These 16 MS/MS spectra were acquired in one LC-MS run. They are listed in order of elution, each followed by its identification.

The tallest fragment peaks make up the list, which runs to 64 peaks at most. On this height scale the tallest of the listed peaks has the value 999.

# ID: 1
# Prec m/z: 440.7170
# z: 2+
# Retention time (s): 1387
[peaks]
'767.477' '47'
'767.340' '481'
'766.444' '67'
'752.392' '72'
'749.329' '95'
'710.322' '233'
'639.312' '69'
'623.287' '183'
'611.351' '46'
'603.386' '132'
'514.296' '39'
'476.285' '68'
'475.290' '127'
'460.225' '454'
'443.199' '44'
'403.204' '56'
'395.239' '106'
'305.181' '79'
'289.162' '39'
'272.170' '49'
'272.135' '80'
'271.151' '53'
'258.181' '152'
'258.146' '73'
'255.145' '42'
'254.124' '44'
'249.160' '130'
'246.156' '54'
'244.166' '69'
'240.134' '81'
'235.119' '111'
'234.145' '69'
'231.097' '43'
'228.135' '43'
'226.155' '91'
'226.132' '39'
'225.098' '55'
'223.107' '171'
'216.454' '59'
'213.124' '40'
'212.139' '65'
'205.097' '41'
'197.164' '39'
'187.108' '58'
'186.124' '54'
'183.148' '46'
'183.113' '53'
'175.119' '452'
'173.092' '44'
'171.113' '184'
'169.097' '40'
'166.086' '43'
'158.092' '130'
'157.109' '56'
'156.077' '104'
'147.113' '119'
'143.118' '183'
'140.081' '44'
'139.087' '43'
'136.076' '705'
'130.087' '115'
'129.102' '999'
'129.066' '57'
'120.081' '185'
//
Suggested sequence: LGSYGNNR, near certain
Formula: C36H57N13O13
Explained intensity: 46%
Neutral mass: 879.419 Da
Fragment matches:
136.08: Imm-Y
767.34: y7
460.23: y4
175.12: y1
710.32: y6
171.11: b2
623.29: y5
143.12: a2
158.09: y1-NH3
749.33: y7-H2O
240.13: b3-H2O
272.14: y2-NH3
258.15: b3
157.11: y1-H2O
403.20: y3
271.15: y2-H2O
443.20: y4-NH3
289.16: y2

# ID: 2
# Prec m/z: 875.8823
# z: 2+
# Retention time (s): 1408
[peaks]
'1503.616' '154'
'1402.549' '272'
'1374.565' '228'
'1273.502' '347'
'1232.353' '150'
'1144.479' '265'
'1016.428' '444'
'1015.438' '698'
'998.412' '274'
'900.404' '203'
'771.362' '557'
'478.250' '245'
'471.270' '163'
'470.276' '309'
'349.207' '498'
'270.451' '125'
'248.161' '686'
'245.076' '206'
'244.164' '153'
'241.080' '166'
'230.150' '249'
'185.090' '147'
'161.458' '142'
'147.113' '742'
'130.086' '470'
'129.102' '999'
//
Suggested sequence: RALEGEDEDEEETTK, near certain
Formula: C69H111N19O34
Explained intensity: 83%
Neutral mass: 1749.750 Da
Fragment matches:
129.10: y1-H2O
147.11: y1
1015.44: b9
248.16: y2
771.36: b7
349.21: y3
130.09: y1-NH3
1273.50: b11
470.28: b4
998.41: b9-NH3
1402.55: b12
1144.48: b10
230.15: y2-H2O
478.25: y4
1374.57: a12
245.08: int. ED
900.40: b8
1503.62: b13

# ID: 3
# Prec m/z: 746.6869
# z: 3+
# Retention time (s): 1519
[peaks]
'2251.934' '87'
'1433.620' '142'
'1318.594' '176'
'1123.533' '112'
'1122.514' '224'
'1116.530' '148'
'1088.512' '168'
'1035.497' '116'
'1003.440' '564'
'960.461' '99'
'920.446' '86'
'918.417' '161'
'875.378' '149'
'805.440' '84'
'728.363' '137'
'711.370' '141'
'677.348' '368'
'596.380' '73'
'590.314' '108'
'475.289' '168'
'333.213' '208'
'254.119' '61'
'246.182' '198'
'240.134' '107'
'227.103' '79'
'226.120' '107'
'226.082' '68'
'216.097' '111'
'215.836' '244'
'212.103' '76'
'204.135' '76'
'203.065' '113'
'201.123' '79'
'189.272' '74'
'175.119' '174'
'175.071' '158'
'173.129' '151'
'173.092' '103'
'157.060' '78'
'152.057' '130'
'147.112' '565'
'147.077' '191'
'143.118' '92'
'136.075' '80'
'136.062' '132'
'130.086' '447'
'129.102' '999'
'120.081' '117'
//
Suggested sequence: SSDSPRGSTAGLSDDKSDAASVK, near certain
Formula: C88H148N28O40
Explained intensity: 66%
Neutral mass: 2237.039 Da
Fragment matches:
129.10: y1-H2O
147.11: y1
1003.44: b11
130.09: y1-NH3
677.35: y7
1122.51: y11
333.21: y3
246.18: y2
147.08: a2
1318.59: b14
475.29: y5
175.07: b2
173.13: int. LS-CO
875.38: b9
1116.53: b12
1433.62: b15
1035.50: y10
203.07: int. SD
590.31: y6
173.09: int. TA
805.44: y8
201.12: int. LS
157.06: b2-H2O

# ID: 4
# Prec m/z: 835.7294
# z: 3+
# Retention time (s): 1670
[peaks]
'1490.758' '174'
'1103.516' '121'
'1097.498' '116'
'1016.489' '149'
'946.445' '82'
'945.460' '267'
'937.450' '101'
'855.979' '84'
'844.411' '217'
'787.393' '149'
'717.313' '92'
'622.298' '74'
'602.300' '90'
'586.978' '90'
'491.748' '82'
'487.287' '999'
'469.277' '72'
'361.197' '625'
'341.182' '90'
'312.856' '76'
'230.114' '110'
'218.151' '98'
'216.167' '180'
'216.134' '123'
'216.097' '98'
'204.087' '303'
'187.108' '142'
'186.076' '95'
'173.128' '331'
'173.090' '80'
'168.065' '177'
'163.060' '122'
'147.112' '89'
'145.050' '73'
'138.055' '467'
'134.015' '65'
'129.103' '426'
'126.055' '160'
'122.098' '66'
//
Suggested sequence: SKEEAGDVANTATQSATGGQDPATAK, very likely
Formula: C100H165N31O44
Explained intensity: 48%
Neutral mass: 2504.166 Da
Fragment matches:
487.29: y5
129.10: y1-H2O
945.46: y10
844.41: y9
787.39: y8
1016.49: y11
187.11: y4-NH3++
216.13: b2
1103.52: y12
230.11: int. ATG
216.10: int. TGG
218.15: y2
717.31: b7
341.18: int. PATA
147.11: y1
173.09: b3++
469.28: y5-H2O

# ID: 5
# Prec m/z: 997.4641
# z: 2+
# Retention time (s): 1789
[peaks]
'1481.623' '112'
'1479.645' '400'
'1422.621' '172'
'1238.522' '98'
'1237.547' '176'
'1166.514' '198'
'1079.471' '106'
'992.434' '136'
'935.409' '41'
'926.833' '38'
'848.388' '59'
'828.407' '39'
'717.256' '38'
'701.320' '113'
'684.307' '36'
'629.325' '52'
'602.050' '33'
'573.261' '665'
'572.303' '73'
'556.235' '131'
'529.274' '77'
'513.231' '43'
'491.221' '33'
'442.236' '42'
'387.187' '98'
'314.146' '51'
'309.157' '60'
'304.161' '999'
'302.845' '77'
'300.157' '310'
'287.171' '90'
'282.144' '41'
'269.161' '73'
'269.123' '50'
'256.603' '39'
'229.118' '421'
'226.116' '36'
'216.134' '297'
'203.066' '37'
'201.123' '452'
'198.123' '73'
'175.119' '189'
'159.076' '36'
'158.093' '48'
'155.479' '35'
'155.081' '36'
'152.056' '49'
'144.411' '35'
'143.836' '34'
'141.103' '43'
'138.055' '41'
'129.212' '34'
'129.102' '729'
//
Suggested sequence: DIASKGGQASSGSFQPGDER, near certain
Formula: C81H128N26O33
Explained intensity: 75%
Neutral mass: 1992.914 Da
Fragment matches:
304.16: y2
573.26: y5
201.12: a2
229.12: b2
1479.65: y15
300.16: b3
216.13: int. SK
1166.51: y11
175.12: y1
1237.55: y12
1422.62: y14
992.43: y9
556.24: y5-NH3
701.32: y6
1079.47: y10
387.19: b4
287.17: int. ASK
572.30: b6
198.12: int. QP-CO
269.16: int. ASK-H2O
848.39: y7
629.33: b7
314.15: int. GGQA
158.09: y1-NH3
282.14: b3-H2O
155.08: int. PG
159.08: int. AS
226.12: int. QP

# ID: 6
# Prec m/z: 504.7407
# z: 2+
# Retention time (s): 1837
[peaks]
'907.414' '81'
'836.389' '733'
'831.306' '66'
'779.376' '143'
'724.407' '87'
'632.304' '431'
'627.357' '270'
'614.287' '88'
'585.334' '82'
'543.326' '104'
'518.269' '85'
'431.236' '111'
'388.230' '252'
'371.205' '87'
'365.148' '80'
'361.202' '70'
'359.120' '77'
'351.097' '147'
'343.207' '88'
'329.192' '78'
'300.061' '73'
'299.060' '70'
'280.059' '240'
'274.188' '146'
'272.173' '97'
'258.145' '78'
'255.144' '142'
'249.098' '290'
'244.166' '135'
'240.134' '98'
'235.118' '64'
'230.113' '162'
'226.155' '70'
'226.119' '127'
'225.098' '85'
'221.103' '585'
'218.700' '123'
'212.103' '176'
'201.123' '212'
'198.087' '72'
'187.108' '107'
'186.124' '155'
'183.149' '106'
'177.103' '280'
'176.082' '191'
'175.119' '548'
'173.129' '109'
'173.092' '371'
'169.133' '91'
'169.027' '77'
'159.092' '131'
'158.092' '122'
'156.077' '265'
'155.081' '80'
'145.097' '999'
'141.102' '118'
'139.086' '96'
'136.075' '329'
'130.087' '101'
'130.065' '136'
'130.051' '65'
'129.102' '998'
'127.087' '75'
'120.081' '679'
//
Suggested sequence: TAGFEDNVR, near certain
Formula: C42H65N13O16
Explained intensity: 40%
Neutral mass: 1007.467 Da
Fragment matches:
145.10: a2
836.39: y7
120.08: Imm-F
175.12: y1
632.30: y5
173.09: b2
388.23: y3
212.10: b3-H2O
230.11: b3
274.19: y2
158.09: y1-NH3
614.29: y5-H2O
371.21: y3-NH3
155.08: b2-H2O
359.12: int. EDN

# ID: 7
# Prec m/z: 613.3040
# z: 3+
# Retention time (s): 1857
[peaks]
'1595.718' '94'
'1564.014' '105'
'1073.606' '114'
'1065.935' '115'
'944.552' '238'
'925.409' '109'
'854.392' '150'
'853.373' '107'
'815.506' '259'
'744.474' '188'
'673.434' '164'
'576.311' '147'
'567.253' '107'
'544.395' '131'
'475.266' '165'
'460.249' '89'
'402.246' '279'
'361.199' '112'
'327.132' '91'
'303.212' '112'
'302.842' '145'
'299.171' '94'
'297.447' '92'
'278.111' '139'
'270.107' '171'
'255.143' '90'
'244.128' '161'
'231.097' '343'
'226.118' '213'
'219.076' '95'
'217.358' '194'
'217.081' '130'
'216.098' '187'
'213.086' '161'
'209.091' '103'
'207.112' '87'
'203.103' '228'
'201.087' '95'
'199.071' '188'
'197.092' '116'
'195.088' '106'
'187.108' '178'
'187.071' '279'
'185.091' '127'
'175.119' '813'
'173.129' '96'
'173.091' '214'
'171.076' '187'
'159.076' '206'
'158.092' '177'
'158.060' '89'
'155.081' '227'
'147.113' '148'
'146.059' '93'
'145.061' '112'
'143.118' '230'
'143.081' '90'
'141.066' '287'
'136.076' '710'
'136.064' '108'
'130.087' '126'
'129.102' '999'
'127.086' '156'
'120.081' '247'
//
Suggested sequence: ADTEYNAEEAAEIKKR, near certain
Formula: C77H124N22O30
Explained intensity: 30%
Neutral mass: 1836.890 Da
Fragment matches:
175.12: y1
136.08: Imm-Y
187.07: b2
815.51: y7
944.55: y8
159.08: a2
744.47: y6
158.09: y1-NH3
270.11: b3-H2O
673.43: y5
544.40: y4
1073.61: y9
303.21: y2

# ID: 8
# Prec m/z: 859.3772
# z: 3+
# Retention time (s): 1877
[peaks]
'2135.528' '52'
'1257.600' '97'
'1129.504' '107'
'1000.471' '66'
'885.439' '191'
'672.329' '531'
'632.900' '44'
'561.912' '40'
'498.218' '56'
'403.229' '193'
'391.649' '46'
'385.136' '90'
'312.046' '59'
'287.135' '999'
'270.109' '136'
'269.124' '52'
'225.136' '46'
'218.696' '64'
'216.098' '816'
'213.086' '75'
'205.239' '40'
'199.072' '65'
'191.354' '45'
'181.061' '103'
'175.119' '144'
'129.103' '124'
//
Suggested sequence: SQAMPDGDSSSQQKEDGGVPGDVER, very likely
Formula: C101H162N32O45S
Explained intensity: 85%
Neutral mass: 2575.110 Da
Fragment matches:
287.14: b3
216.10: b2
672.33: y6
403.23: y3
885.44: y9
175.12: y1
270.11: b3-NH3
1129.50: y11
1257.60: y12
385.14: int. PDGD
213.09: int. PD
1000.47: y10
199.07: b2-NH3
498.22: int. PGDVE
269.12: b3-H2O

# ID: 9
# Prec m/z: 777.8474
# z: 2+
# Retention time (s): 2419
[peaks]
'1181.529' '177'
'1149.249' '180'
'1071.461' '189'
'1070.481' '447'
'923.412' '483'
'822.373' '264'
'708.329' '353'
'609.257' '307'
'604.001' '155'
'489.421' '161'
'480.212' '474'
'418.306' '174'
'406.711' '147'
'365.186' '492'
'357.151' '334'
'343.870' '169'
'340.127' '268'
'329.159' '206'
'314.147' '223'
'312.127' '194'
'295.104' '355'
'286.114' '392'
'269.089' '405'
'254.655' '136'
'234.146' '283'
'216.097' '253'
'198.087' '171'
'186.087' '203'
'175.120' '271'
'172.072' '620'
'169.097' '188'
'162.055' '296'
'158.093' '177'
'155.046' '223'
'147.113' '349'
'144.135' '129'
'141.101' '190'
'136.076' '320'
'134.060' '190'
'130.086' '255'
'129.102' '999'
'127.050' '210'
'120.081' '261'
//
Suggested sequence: GNNAQFTNVEDMSK, near certain
Formula: C63H99N19O25S
Explained intensity: 70%
Neutral mass: 1553.680 Da
Fragment matches:
129.10: y1-H2O
172.07: b2
365.19: y3
923.41: y8
480.21: y4
1070.48: y9
269.09: b3-NH3
286.11: b3
708.33: y6
147.11: y1
357.15: b4
609.26: y5
234.15: y2
340.13: b4-NH3
822.37: y7
120.08: Imm-F
130.09: y1-NH3
216.10: int. TN
314.15: int. NAQ
155.05: b2-NH3
329.16: a4
186.09: int. NA
158.09: int. NA-CO
1181.53: y10-NH3
198.09: int. TN-H2O

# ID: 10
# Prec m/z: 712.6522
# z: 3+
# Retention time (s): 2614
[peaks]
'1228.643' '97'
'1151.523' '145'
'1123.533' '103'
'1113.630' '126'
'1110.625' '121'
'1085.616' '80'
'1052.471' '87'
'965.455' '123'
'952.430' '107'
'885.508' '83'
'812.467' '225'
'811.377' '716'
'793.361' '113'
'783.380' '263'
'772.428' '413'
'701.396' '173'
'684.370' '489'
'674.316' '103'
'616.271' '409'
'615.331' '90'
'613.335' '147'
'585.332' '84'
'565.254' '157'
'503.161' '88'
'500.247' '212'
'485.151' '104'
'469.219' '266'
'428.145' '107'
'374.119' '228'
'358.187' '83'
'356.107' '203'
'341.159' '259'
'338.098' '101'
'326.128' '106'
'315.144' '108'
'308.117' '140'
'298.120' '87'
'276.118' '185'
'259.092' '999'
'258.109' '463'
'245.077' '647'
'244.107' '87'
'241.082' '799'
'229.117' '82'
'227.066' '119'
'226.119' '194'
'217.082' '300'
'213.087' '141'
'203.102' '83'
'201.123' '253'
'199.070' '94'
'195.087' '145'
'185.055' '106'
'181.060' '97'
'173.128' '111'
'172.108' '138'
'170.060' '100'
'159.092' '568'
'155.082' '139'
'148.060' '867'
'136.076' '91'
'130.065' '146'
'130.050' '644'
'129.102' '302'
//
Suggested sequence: DLDRIAKTTVDEEEEDEE, very likely
Formula: C86H138N22O41
Explained intensity: 32%
Neutral mass: 2134.935 Da
Fragment matches:
259.09: y2-H2O
148.06: y1
130.05: y1-H2O
684.37: b6
201.12: a2
374.12: y3-H2O
812.47: b7
500.25: b4
613.34: b5
1113.63: b10
674.32: y17+++
1228.64: b11
503.16: y4-H2O
229.12: b2

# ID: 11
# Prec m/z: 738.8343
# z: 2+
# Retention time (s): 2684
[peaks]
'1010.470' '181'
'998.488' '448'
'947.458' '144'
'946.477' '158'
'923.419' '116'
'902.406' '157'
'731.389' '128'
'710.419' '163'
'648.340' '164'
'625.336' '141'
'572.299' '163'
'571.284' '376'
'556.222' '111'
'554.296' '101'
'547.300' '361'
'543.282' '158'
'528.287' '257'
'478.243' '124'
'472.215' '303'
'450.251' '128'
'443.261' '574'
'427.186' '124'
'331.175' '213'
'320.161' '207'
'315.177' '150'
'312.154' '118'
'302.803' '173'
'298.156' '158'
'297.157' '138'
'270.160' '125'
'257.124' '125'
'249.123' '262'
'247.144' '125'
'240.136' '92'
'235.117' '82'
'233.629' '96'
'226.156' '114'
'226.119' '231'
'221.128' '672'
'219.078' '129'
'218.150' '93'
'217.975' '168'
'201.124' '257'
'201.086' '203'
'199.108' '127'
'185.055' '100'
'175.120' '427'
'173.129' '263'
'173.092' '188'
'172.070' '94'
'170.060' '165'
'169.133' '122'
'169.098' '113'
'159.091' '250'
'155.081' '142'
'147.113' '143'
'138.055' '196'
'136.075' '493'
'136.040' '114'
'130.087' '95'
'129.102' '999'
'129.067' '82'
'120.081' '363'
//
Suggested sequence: TFAM[+15.9949]SQM[+15.9949]TPFGAR, near certain
Formula: C63H97N17O20S2
Explained intensity: 23%
Neutral mass: 1475.654 Da
Fragment matches:
221.13: a2
175.12: y1
120.08: Imm-F
547.30: y5
249.12: b2
320.16: b3
1010.47: y9
648.34: y6
946.48: y9-CH4SO
450.25: y4
731.39: y7-CH4SO

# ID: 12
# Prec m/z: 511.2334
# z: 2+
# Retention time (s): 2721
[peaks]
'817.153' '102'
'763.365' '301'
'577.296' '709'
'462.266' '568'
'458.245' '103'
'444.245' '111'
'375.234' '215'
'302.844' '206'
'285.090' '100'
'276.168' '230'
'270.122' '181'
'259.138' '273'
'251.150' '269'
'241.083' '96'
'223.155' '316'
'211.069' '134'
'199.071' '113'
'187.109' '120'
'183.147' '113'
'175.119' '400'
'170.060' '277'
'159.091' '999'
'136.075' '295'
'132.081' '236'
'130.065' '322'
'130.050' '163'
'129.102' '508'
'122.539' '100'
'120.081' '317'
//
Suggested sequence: [+42.0106]-SEWDSVTR, near certain
Formula: C43H64N12O17
Explained intensity: 52%
Neutral mass: 1020.452 Da
Fragment matches:
159.09: Imm-W
577.30: y5
462.27: y4
175.12: y1
763.37: y6
259.14: y2-NH3
276.17: y2
375.23: y3
130.05: b1
187.11: int. SV
241.08: b2-H2O

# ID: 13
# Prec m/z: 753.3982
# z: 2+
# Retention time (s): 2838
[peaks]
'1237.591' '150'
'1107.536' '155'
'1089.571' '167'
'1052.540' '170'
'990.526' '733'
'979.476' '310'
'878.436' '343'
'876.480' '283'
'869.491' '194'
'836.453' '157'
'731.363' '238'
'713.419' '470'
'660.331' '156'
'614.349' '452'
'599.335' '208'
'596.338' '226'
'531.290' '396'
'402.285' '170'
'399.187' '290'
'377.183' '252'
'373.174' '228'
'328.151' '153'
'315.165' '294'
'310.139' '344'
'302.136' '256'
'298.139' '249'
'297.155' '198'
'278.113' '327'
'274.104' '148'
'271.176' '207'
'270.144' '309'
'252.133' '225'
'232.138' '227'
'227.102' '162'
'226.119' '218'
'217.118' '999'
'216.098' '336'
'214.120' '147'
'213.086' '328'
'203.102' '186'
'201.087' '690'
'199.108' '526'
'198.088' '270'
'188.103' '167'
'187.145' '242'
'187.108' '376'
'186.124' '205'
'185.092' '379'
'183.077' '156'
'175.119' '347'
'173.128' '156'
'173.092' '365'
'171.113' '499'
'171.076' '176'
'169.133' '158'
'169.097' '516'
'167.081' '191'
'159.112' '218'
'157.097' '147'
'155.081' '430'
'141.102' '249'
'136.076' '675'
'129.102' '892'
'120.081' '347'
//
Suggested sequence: VSGEKLVYNVAETP, near certain
Formula: C67H108N16O23
Explained intensity: 39%
Neutral mass: 1504.782 Da
Fragment matches:
217.12: y2
990.53: b9
136.08: Imm-Y
199.11: y2-H2O
169.10: b2-H2O
713.42: b7
614.35: b6
187.11: b2
315.17: int. GEK
399.19: y4-H2O
876.48: b8
302.14: int. AET
377.18: int. VYN
373.17: b4
596.34: b6-H2O
226.12: b3-H2O
159.11: a2
297.16: int. GEK-H2O
328.15: y3-H2O
274.10: int. SGE
Likely interfering peptide: TPAEQTFAELGEGR [z=2] - y1 175.12, y2 232.14, b3 270.14, y5 531.29, y6 660.33, y8 878.44

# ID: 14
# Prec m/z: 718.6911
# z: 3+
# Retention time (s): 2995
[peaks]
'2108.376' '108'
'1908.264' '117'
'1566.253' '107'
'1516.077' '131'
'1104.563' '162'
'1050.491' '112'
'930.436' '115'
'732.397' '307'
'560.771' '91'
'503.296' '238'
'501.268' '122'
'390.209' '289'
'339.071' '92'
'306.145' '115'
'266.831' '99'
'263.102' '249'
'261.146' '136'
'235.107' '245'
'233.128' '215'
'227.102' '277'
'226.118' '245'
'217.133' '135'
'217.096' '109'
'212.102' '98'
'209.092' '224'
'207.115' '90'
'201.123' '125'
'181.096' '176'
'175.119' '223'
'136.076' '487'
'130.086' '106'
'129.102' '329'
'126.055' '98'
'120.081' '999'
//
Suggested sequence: FDSSVDRKDPFQTQIGTGR, very likely
Formula: C92H144N28O32
Explained intensity: 42%
Neutral mass: 2153.051 Da
Fragment matches:
120.08: Imm-F
732.40: y7
390.21: y4
263.10: b2
235.11: a2
503.30: y5
175.12: y1
1104.56: y10
1050.49: b9

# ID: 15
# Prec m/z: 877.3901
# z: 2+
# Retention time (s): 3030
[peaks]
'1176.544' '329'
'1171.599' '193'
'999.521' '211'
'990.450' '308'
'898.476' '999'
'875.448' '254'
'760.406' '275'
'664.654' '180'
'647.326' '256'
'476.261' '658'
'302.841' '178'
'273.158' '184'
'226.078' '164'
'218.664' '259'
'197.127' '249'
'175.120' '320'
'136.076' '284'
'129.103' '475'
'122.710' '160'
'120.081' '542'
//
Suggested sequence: SSSSTQWDDLGNPGFR, very likely
Formula: C74H108N22O28
Explained intensity: 45%
Neutral mass: 1752.766 Da
Fragment matches:
476.26: y4
120.08: Imm-F
1176.54: y10
175.12: y1
990.45: y9
760.41: y7
647.33: y6
875.45: y8

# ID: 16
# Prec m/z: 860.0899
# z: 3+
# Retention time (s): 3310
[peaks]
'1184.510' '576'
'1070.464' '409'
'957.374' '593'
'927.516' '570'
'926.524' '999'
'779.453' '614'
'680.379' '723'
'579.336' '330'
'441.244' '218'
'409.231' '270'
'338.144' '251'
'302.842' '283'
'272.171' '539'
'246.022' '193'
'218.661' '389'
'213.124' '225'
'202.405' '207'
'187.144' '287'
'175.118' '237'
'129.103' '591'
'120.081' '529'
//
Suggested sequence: KPDDDEEGAINPGSNLFVTGIHPR, very likely
Formula: C111H172N32O39
Explained intensity: 64%
Neutral mass: 2577.248 Da
Fragment matches:
926.52: y8
680.38: y6
779.45: y7
957.37: b9
1184.51: b11
272.17: y2
120.08: Imm-F
1070.46: b10
579.34: y5
409.23: y3
175.12: y1

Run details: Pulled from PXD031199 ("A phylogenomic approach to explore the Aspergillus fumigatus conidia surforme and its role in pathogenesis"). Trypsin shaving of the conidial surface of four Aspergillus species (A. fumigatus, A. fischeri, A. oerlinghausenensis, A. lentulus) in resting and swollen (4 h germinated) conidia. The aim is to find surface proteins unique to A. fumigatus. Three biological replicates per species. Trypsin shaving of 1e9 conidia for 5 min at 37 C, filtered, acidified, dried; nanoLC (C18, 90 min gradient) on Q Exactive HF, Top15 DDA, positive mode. The sample: material: conidial surface peptides (trypsin shaving); medium: potato dextrose agar. Digestion enzyme: trypsin. Measured on Q Exactive HF.